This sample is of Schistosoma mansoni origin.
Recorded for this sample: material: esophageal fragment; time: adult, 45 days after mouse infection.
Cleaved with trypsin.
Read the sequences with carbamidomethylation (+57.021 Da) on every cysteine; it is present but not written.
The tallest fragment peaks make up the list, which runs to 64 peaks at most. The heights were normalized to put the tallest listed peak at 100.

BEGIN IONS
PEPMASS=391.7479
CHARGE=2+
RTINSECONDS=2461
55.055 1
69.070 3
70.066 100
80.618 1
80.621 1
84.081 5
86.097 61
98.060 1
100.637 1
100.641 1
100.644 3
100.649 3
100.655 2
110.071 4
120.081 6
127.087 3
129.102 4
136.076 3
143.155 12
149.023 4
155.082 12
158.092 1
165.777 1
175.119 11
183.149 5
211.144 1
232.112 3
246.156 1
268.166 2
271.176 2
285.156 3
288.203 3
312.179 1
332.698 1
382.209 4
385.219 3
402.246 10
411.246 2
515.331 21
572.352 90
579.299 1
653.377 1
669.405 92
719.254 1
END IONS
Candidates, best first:
1. IPGINIR (85%)
2. LPGLNLR (15%)
The sequence fits with Ile and with Leu.
Molecular formula: C35H63N11O9; Precursor error: +0.3 ppm; Backbone bonds with an ion: 6 of 6; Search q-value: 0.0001; Precursor neutral mass: 781.481 Da
Peak assignments for the first candidate: y1 = 175.119 | y2 = 288.203 | y3 = 402.246 | y4 = 515.331 | y5 = 572.352 | y6 = 669.405 | b2 = 211.144 | b3 = 268.166 | y1-NH3 = 158.092 | y2-NH3 = 271.176 | y3-NH3 = 385.219 | a2 = 183.149 | PG-CO internal = 127.087 | PG internal = 155.082 | GIN internal = 285.156 | PGIN internal = 382.209 | imm P = 70.066 | imm L/I = 86.097